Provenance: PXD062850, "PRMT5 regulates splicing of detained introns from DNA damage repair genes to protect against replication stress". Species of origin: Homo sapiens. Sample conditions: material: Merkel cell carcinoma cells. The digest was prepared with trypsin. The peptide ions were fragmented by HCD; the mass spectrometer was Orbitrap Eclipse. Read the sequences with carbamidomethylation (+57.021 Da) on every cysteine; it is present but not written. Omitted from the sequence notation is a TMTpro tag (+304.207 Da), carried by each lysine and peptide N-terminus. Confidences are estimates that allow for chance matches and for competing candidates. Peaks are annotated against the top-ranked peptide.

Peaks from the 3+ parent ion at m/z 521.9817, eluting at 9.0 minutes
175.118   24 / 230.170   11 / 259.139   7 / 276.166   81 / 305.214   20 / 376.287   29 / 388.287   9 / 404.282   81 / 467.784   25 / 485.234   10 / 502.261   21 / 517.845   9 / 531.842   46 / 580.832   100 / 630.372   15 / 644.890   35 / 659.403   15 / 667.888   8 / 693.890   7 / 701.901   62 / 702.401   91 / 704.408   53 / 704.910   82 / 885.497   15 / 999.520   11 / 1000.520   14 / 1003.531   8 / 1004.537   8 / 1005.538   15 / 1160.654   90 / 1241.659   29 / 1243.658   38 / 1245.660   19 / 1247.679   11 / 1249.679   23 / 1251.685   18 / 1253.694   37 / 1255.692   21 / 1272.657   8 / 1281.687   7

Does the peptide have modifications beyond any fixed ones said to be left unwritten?
None to report.

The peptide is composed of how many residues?
Residues: 8.

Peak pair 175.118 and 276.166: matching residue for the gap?
The gap comes to 101.048. The residue that fits is threonine (T), residue mass 101.048.

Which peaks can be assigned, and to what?
* 175.118 = y(1) +R
* 276.166 = y(2) +T
* 502.261 = y(4) +PE
* 467.784 = y(5)^2 +K
* 1160.654 = y(7) +PE
* 580.832 = y(7)^2
* 404.282 = b(1) +V
* 630.372 = b(3) +PE
* 531.842 = b(4)^2 +K
* 644.890 = b(6)^2 +PE
* 259.139 = y(2)-NH3
* 485.234 = y(4)-NH3
* 376.287 = a(1)
* 659.403 = int. PEK
* 885.497 = int. PEKPE
* 305.214 = cleaved tag

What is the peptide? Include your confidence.
- VPEKPETR - very strong

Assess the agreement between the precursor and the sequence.
That is an error of -2.9 ppm, since the calculated m/z is 521.9832.

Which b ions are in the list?
b1, b3, b4 and b6.